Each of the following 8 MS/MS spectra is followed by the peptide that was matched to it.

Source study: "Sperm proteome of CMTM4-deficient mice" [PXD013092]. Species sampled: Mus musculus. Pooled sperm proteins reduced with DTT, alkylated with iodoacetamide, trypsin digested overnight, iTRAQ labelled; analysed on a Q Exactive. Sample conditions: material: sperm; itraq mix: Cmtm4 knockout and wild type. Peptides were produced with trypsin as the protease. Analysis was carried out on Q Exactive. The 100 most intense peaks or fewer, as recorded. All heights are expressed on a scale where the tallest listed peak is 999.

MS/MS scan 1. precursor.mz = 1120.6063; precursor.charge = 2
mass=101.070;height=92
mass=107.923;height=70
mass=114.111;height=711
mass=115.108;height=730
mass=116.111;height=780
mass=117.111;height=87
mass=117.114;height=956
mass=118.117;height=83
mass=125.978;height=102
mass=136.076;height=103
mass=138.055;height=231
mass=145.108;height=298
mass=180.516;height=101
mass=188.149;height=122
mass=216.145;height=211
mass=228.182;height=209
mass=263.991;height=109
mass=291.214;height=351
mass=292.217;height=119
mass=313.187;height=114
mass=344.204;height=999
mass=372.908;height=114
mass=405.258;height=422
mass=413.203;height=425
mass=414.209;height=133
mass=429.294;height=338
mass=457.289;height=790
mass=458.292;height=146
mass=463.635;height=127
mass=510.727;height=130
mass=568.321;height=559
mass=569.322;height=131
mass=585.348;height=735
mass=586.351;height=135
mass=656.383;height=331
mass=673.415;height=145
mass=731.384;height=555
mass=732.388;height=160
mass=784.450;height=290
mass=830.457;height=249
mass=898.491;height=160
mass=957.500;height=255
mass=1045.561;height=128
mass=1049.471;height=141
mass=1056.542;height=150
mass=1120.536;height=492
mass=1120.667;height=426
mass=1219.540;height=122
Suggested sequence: (+144.10)-AQIQAQNPSIDVVYYNK(+144.10) selected as M+1
Certainty: 0.99
Alternative assignments: none close
Chemical formula: C95[13C]6H159N25[15N]2O30; Explained intensity: 79%; Species: Mus musculus
Ion assignments:
- immonium Q, 101.070
- reporter ion, 114.111
- reporter ion, 115.108
- reporter ion, 116.111
- reporter ion, 117.111
- reporter ion, 117.114
- reporter ion isotope, 118.117
- immonium Y, 136.076
- whole tag, 145.108
- a1, 188.149
- b1, 216.145
- y1, 291.214
- y1 isotope, 292.217
- int. IQA, 313.187
- b2, 344.204
- y2, 405.258
- int. PSID, 413.203
- int. PSID isotope, 414.209
- a3, 429.294
- b3, 457.289
- b3 isotope, 458.292
- y3, 568.321
- y3 isotope, 569.322
- b4, 585.348
- b4 isotope, 586.351
- b5, 656.383
- y4, 731.384
- y4 isotope, 732.388
- b6, 784.450
- y5, 830.457
- b7, 898.491

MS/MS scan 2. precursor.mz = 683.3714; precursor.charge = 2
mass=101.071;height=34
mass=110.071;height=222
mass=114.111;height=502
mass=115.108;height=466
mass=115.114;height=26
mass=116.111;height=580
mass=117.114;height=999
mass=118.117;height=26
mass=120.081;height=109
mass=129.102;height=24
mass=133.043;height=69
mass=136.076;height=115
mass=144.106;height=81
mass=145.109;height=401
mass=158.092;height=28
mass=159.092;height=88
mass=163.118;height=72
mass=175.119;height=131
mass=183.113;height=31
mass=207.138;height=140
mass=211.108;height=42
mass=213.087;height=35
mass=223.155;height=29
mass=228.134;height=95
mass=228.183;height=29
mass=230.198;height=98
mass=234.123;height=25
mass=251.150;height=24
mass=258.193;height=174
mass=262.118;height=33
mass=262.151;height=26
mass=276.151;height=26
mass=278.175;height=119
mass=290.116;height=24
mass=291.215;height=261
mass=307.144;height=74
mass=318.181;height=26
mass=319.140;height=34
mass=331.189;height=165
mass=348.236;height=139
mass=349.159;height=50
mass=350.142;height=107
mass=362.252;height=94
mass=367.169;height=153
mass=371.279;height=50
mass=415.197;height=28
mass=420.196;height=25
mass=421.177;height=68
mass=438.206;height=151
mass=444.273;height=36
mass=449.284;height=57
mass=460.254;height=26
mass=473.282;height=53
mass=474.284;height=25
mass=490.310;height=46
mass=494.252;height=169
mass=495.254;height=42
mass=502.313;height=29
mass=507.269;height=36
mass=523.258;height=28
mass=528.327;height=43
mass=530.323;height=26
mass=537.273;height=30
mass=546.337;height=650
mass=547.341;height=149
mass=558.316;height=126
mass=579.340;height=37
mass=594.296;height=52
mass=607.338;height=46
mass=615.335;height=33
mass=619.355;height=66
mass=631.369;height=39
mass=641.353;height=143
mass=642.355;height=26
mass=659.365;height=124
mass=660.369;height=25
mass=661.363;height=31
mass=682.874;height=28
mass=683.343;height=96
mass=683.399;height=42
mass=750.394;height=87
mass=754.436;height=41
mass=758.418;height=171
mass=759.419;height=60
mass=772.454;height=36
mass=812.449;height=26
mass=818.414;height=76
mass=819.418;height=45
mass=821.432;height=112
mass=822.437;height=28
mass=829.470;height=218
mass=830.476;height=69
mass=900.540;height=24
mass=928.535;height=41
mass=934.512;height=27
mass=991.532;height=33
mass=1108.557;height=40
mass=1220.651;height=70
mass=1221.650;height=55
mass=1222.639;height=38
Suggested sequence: (+144.10)-WYIPDPTGK(+144.10) selected as M+1
Certainty: 0.90
Alternative assignments: none close
Chemical formula: C60[13C]6H97N13[15N]2O16; Explained intensity: 52%; Species: Mus musculus
Ion assignments:
- reporter ion, 114.111
- reporter ion, 115.108
- reporter ion, 115.114
- reporter ion, 116.111
- reporter ion, 117.114
- reporter ion isotope, 118.117
- immonium Y, 136.076
- whole tag, 145.109
- immonium W, 159.092
- y1, 291.215
- b1, 331.189
- y2, 348.236
- y3, 449.284
- b2, 494.252
- b2 isotope, 495.254
- y4-H2O, 528.327
- y4, 546.337
- y4 isotope, 547.341
- a3, 579.340
- b3, 607.338
- y5, 661.363
- precursor(2+), 682.874
- y6, 758.418
- y6 isotope, 759.419

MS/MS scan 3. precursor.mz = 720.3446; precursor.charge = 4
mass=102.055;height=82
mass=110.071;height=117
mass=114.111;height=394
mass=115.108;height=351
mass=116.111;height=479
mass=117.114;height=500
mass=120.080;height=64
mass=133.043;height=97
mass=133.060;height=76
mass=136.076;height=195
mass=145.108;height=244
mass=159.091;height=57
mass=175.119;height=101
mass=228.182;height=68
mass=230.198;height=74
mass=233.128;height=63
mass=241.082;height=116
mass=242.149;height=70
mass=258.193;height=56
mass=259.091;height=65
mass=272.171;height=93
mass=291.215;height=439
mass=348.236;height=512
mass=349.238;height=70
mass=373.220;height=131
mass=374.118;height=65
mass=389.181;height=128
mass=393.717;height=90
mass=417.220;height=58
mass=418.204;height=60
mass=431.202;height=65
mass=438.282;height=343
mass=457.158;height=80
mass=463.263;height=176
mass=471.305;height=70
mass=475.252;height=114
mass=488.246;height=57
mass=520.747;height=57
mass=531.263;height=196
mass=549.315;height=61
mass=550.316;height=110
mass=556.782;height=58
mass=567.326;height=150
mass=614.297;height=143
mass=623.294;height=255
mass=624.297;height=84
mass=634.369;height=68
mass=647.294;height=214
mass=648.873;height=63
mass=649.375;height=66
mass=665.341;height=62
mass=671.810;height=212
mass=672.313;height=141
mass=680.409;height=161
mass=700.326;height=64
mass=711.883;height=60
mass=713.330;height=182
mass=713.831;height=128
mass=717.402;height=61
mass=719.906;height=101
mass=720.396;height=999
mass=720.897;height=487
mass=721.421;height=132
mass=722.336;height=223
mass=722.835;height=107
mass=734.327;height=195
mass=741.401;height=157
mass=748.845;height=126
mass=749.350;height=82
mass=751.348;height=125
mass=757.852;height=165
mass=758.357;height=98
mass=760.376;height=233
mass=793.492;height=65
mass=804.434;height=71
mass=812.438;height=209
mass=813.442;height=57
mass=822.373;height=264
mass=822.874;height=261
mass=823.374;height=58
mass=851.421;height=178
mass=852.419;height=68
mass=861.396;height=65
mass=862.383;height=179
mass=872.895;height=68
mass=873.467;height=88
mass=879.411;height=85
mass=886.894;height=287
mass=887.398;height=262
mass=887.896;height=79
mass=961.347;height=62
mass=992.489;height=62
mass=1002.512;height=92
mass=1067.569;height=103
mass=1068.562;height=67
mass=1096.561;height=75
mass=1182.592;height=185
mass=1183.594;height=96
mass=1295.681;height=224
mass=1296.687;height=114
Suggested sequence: (+144.10)-NASNPLAHYDDTAEEILQQC(+57.02)DGK(+144.10) selected as M+1
Certainty: 0.99
Alternative assignments: none close
Chemical formula: C115[13C]6H189N33[15N]2O44S; Explained intensity: 58%; Species: Mus musculus
Ion assignments:
- immonium E, 102.055
- immonium H, 110.071
- reporter ion, 114.111
- reporter ion, 115.108
- reporter ion, 116.111
- reporter ion, 117.114
- immonium C(cam), 133.043
- immonium Y, 136.076
- whole tag, 145.108
- int. EE-H2O, 241.082
- int. LQ, 242.149
- int. EE, 259.091
- y1, 291.215
- y2, 348.236
- y2 isotope, 349.238
- b3, 417.220
- y6-H2O(2+), 431.202
- y3, 463.263
- b8(2+), 475.252
- b4, 531.263
- b9(2+), 556.782
- b10(2+), 614.297
- y4, 623.294
- y4 isotope, 624.297
- b11(2+), 671.810
- b11(2+) isotope, 672.313
- b12-H2O(2+), 713.330
- b12-H2O(2+) isotope, 713.831
- b12(2+), 722.336
- b12(2+) isotope, 722.835
- y5-NH3, 734.327
- b6, 741.401
- b13-H2O(2+), 748.845
- b13-H2O(2+) isotope, 749.350
- y5, 751.348
- b13(2+), 757.852
- b13(2+) isotope, 758.357
- b7, 812.438
- b7 isotope, 813.442
- b14(2+), 822.373
- b14(2+) isotope, 822.874
- b14(2+) 2nd isotope, 823.374
- y6-H2O, 861.396
- y6-NH3, 862.383
- y6, 879.411
- b15(2+), 886.894
- b15(2+) isotope, 887.398
- b15(2+) 2nd isotope, 887.896
- y7, 992.489

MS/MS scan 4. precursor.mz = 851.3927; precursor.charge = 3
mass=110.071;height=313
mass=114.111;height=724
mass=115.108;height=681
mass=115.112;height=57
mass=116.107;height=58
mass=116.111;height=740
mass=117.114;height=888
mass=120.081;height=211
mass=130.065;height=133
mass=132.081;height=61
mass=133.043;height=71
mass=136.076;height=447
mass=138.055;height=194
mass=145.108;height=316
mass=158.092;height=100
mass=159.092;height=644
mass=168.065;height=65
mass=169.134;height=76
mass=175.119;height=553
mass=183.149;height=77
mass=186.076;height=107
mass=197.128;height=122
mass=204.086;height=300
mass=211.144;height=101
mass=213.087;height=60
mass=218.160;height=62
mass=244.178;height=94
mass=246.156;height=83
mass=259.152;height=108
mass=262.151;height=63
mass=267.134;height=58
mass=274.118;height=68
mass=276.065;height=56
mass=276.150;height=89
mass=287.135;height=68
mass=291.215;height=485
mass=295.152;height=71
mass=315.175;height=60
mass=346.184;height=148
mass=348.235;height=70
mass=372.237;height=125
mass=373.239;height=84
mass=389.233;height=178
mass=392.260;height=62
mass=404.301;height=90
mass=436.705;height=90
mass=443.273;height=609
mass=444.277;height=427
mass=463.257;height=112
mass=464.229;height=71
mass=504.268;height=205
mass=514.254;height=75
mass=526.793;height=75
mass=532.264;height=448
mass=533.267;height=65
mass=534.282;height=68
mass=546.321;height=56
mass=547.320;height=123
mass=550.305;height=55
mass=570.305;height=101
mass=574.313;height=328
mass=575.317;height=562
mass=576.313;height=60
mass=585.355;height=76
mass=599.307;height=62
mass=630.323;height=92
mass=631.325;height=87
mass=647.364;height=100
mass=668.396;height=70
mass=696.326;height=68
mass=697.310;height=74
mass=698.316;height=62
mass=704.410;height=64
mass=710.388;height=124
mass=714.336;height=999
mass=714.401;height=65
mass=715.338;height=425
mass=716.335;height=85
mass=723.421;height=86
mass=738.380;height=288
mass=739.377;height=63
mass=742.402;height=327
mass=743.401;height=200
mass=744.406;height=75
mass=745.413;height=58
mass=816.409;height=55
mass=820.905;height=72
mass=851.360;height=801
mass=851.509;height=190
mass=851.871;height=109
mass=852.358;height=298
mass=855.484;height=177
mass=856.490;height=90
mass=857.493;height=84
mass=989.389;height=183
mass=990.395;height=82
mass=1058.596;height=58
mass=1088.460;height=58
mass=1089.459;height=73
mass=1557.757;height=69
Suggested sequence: (+144.10)-NSWPLLYGDSWVC(+57.02)DPSSMHR selected as M+1
Certainty: 0.99
Alternative assignments: none close
Chemical formula: C110[13C]3H163N30[15N]O33S2; Explained intensity: 53%; Species: Mus musculus
Ion assignments:
- immonium H, 110.071
- reporter ion, 114.111
- reporter ion, 115.108
- reporter ion, 115.112
- reporter ion, 116.107
- reporter ion, 116.111
- reporter ion, 117.114
- immonium C(cam), 133.043
- immonium Y, 136.076
- whole tag, 145.108
- y1-NH3, 158.092
- immonium W, 159.092
- y1, 175.119
- b1, 259.152
- y2-NH3, 295.152
- b2, 346.184
- a3, 504.268
- b3-H2O, 514.254
- b3, 532.264
- b3 isotope, 533.267
- y6-H2O, 696.326
- y6-NH3, 697.310
- y6-NH3 isotope, 698.316
- y6, 714.336
- a5, 714.401
- y6 isotope, 715.338
- y6 2nd isotope, 716.335
- b5, 742.402
- b5 isotope, 743.401
- b5 2nd isotope, 744.406
- b5 3rd isotope, 745.413
- b6, 855.484
- b6 isotope, 856.490
- b6 2nd isotope, 857.493
- y8, 989.389
- y8 isotope, 990.395
- y9, 1088.460
- y9 isotope, 1089.459

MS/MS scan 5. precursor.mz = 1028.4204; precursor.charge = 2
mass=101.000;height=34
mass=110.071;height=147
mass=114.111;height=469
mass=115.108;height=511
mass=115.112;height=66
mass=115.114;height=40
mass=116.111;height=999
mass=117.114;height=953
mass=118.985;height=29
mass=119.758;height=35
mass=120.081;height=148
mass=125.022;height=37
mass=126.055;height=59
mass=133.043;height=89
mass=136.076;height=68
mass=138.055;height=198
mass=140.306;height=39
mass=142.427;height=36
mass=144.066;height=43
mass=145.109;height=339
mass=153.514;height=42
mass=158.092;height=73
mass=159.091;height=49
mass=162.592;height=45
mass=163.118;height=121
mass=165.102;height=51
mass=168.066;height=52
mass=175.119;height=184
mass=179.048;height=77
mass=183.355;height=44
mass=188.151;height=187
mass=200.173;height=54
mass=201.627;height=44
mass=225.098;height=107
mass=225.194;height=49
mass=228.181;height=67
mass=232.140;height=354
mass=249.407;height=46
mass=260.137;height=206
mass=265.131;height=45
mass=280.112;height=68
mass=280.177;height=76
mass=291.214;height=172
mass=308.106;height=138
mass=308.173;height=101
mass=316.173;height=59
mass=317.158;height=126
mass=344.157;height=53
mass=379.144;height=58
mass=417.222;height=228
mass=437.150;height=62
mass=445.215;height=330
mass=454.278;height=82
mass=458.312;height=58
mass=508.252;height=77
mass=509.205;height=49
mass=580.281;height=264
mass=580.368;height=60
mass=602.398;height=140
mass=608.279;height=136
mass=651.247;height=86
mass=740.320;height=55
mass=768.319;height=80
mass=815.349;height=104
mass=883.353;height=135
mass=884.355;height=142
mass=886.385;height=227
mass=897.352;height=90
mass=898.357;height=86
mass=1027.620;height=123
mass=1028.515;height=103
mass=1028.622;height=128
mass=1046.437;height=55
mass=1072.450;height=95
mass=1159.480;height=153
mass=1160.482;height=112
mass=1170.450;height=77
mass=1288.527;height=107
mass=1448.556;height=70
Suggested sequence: (+144.10)-N(+0.98)GQYC(+57.02)ESGEAFC(+57.02)FEGR
Certainty: 0.99
Alternative assignments: none close
Chemical formula: C83[13C]3H122N23[15N]O31S2; Mass error: +2.1 ppm; Explained intensity: 68%; Species: Mus musculus
Ion assignments:
- reporter ion, 114.111
- reporter ion, 115.108
- reporter ion, 115.112
- reporter ion, 115.114
- reporter ion, 116.111
- reporter ion, 117.114
- immonium F, 120.081
- immonium C(cam), 133.043
- immonium Y, 136.076
- whole tag, 145.109
- y1-NH3, 158.092
- y1, 175.119
- y2, 232.140
- b1, 260.137
- int. FC(+57.02)-CO, 280.112
- int. FC(+57.02), 308.106
- b2, 317.158
- y3-NH3, 344.157
- int. AFC(+57.02), 379.144
- a3, 417.222
- int. C(+57.02)FE, 437.150
- b3, 445.215
- y4, 508.252
- a4, 580.281
- b4, 608.279
- y6, 815.349
- y7, 886.385
- b6, 897.352
- b6 isotope, 898.357
- y9, 1072.450
- y10, 1159.480
- y10 isotope, 1160.482
- b9, 1170.450
- y11, 1288.527
- y12, 1448.556

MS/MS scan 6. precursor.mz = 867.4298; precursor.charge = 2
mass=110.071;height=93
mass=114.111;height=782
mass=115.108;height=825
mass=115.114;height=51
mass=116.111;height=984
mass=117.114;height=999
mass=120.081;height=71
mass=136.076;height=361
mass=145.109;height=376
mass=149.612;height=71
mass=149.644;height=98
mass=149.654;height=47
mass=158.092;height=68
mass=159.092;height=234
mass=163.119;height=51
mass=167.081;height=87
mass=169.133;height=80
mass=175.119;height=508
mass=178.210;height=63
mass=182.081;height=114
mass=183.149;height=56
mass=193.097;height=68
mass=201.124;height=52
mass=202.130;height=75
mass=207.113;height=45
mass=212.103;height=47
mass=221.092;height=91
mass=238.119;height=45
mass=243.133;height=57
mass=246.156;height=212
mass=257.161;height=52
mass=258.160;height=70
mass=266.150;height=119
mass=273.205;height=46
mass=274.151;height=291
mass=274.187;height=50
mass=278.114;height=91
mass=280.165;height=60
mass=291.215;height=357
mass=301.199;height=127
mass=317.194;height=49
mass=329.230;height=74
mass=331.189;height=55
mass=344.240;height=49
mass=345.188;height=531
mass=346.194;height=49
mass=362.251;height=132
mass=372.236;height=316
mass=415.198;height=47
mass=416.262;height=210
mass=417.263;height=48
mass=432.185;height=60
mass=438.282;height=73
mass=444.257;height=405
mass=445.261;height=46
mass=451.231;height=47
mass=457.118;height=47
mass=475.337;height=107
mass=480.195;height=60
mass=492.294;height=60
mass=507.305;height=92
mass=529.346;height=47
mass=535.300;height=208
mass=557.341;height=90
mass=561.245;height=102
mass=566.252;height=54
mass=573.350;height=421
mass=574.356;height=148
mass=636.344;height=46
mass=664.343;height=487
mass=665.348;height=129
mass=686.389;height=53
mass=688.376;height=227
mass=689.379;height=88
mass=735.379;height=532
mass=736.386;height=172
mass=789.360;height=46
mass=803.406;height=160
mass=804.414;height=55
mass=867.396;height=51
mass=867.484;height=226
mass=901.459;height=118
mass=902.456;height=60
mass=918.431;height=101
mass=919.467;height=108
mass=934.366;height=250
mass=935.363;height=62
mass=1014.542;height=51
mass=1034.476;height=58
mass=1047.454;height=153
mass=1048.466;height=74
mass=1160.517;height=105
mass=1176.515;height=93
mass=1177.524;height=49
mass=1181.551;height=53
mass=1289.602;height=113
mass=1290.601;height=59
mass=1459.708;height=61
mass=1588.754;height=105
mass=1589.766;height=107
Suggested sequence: (+144.10)-EAVLEEDDDLWVR selected as M+1
Certainty: 0.99
Alternative assignments: none close
Chemical formula: C73[13C]3H117N18[15N]O27; Explained intensity: 55%; Species: Mus musculus
Ion assignments:
- reporter ion, 114.111
- reporter ion, 115.108
- reporter ion, 115.114
- reporter ion, 116.111
- reporter ion, 117.114
- whole tag, 145.109
- y1-NH3, 158.092
- immonium W, 159.092
- y1, 175.119
- a1, 246.156
- y2-NH3, 257.161
- b1, 274.151
- y2, 274.187
- a2, 317.194
- b2, 345.188
- b2 isotope, 346.194
- int. DLW, 415.198
- a3, 416.262
- a3 isotope, 417.263
- b3, 444.257
- b3 isotope, 445.261
- a4, 529.346
- b4, 557.341
- y4, 573.350
- y4 isotope, 574.356
- b5, 686.389
- y5, 688.376
- y5 isotope, 689.379
- y6, 803.406
- y6 isotope, 804.414
- y7, 918.431
- b9, 1160.517
- y9, 1176.515
- y9 isotope, 1177.524
- y10, 1289.602
- y10 isotope, 1290.601
- y12, 1459.708

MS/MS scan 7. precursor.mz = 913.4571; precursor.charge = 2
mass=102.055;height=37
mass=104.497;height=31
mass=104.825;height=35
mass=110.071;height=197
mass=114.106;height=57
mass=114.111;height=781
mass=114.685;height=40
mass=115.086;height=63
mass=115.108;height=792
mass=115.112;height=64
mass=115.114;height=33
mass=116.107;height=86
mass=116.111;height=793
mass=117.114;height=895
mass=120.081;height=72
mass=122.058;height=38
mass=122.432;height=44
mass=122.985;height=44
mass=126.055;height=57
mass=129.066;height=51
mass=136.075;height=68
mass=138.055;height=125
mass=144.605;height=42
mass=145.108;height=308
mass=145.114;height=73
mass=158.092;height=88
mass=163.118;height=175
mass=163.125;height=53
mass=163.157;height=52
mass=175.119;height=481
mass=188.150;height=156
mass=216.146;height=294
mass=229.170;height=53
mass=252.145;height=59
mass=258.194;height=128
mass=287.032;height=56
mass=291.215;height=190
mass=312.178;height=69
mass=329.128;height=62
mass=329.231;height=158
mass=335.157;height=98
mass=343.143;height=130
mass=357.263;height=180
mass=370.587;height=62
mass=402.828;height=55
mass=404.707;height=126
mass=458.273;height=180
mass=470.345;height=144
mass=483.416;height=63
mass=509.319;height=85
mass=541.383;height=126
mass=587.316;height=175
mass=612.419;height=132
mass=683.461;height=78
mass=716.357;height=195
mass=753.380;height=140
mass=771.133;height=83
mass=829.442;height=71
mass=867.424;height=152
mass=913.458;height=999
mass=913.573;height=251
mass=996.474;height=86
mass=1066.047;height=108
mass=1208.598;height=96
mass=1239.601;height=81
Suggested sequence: (+144.10)-ALEEELENPMNVHR selected as M+1
Certainty: 0.99
Alternative assignments: none close
Chemical formula: C74[13C]3H125N22[15N]O26S; Explained intensity: 59%; Species: Mus musculus
Ion assignments:
- immonium E, 102.055
- immonium H, 110.071
- reporter ion, 114.106
- reporter ion, 114.111
- reporter ion, 115.108
- reporter ion, 115.112
- reporter ion, 115.114
- reporter ion, 116.107
- reporter ion, 116.111
- reporter ion, 117.114
- whole tag, 145.108
- y1-NH3, 158.092
- y1, 175.119
- a1, 188.150
- b1, 216.146
- y2, 312.178
- b2, 329.231
- int. NPM, 343.143
- b3, 458.273
- b4, 587.316
- b5, 716.357
- y6, 753.380
- b6, 829.442
- y7, 867.424
- y8, 996.474

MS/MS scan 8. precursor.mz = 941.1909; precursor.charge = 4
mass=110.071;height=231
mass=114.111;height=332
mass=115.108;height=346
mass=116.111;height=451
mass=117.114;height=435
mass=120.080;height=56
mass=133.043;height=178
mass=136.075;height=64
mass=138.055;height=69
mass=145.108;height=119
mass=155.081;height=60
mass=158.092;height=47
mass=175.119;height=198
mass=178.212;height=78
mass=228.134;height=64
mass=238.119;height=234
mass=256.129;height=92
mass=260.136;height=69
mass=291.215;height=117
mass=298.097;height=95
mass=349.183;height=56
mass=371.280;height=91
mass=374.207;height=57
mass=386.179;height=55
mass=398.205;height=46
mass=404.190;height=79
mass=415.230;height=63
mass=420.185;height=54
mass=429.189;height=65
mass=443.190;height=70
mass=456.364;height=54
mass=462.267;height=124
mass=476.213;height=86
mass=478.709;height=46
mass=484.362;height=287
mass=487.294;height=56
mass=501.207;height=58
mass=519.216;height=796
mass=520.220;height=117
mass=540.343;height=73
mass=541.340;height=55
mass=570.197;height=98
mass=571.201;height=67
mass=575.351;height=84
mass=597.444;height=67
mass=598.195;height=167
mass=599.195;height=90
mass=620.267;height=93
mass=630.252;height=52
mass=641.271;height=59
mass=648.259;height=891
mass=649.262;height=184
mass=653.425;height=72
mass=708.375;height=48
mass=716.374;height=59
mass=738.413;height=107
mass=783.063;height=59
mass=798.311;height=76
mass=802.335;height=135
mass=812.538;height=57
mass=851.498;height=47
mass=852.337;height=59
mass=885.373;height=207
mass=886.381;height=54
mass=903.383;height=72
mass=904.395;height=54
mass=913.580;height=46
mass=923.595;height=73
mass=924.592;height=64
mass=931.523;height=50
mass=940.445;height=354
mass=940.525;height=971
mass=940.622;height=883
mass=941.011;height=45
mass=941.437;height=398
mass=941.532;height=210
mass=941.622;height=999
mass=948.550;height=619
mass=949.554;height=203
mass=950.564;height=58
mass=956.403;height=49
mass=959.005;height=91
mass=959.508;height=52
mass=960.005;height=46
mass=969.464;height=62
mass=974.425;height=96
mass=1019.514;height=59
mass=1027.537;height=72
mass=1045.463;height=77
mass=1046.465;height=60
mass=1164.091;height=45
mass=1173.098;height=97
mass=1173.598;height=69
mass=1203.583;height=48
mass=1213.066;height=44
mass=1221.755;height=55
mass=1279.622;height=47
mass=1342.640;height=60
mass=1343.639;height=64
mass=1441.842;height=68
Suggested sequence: (+144.10)-DGSDEPGTAAC(+57.02)PN(+0.98)GSFHC(+57.02)TNTGYK(+144.10)PLYILSSR
Certainty: 0.90
Alternative assignments: none close
Chemical formula: C155[13C]6H245N43[15N]2O55S2; Mass error: +0.1 ppm; Explained intensity: 55%; Species: Mus musculus
Ion assignments:
- immonium H, 110.071
- reporter ion, 114.111
- reporter ion, 115.108
- reporter ion, 116.111
- reporter ion, 117.114
- immonium F, 120.080
- immonium C(cam), 133.043
- immonium Y, 136.075
- whole tag, 145.108
- int. PG, 155.081
- y1-NH3, 158.092
- y1, 175.119
- int. PGT-H2O, 238.119
- int. PGT, 256.129
- b1, 260.136
- int. HC(+57.02), 298.097
- y3, 349.183
- int. PLY, 374.207
- b3-H2O, 386.179
- int. PGTAA, 398.205
- b3, 404.190
- int. GSFH, 429.189
- y4, 462.267
- int. PLYI, 487.294
- b4-H2O, 501.207
- b4, 519.216
- b4 isotope, 520.220
- y5, 575.351
- a5, 620.267
- b5-H2O, 630.252
- int. PN(+0.98)GSFH, 641.271
- b5, 648.259
- b5 isotope, 649.262
- y6, 738.413
- b7, 802.335
- y7, 851.498
- b8-H2O, 885.373
- b8-H2O isotope, 886.381
- b8, 903.383
- y8-NH3, 931.523
- y8, 948.550
- y8 isotope, 949.554
- y8 2nd isotope, 950.564
- b9-H2O, 956.403
- y15(2+), 959.005
- y15(2+) isotope, 959.508
- y15(2+) 2nd isotope, 960.005
- b9, 974.425
- y16(2+), 1027.537
- b10, 1045.463
- b10 isotope, 1046.465
- y19-H2O(2+), 1164.091
- y19(2+), 1173.098
- y19(2+) isotope, 1173.598